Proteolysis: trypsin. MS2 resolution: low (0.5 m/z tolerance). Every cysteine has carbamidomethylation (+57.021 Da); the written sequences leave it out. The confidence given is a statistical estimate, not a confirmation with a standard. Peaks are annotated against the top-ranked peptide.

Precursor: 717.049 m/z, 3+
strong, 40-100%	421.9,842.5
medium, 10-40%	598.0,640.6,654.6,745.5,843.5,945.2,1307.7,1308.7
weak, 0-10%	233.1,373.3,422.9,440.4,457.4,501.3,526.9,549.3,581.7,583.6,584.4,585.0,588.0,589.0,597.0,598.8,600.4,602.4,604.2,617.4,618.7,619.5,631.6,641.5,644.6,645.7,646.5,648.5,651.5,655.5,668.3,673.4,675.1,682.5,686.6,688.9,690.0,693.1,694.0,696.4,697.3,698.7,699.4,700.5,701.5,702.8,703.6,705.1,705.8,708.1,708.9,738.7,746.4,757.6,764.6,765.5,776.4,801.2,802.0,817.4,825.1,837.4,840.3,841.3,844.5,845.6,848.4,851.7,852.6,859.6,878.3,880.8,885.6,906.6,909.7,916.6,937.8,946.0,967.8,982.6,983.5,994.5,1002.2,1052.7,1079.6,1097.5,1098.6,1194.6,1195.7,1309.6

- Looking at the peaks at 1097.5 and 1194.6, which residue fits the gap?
  The spacing of 97.1 matches proline (P), whose residue mass is 97.1.

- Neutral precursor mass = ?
  The m/z less the proton mass (1.00728), all multiplied by 3, is 2148.125 Da.

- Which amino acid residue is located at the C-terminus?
  Lysine (K)

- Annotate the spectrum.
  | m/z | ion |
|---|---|
| 501.3 | y5 |
| 745.5 | y7 +PF |
| 373.3 | y7²⁺ |
| 842.5 | y8 +P |
| 421.9 | y8²⁺ |
| 1052.7 | y10 +PL |
| 526.9 | y10²⁺ |
| 584.4 | y11²⁺ +D |
| 640.6 | y12²⁺ +I |
| 945.2 | y18²⁺ |
| 982.6 | b9 |
| 1097.5 | b10 +D |
| 549.3 | b10²⁺ |
| 1194.6 | b11 +P |
| 598.0 | b11²⁺ |
| 1307.7 | b12 +L |
| 654.6 | b12²⁺ |
| 746.4 | y7 iso1 |
| 843.5 | y8 iso1 |
| 983.5 | b9 iso1 |
| 1098.6 | b10 iso1 |
| 1195.7 | b11 iso1 |
| 1308.7 | b12 iso1 |

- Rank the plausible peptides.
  {"FLADDVHAIDPLPPFPASVK": "almost certain"}

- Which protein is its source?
  Gephyrin (CGI_10017869, K1RIA0), residues 73 to 92.

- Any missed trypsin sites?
  None.

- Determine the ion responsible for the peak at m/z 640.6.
  m/z 640.6 corresponds to y12²⁺, i.e. the last 12 residues (IDPLPPFPASVK), charge 2+.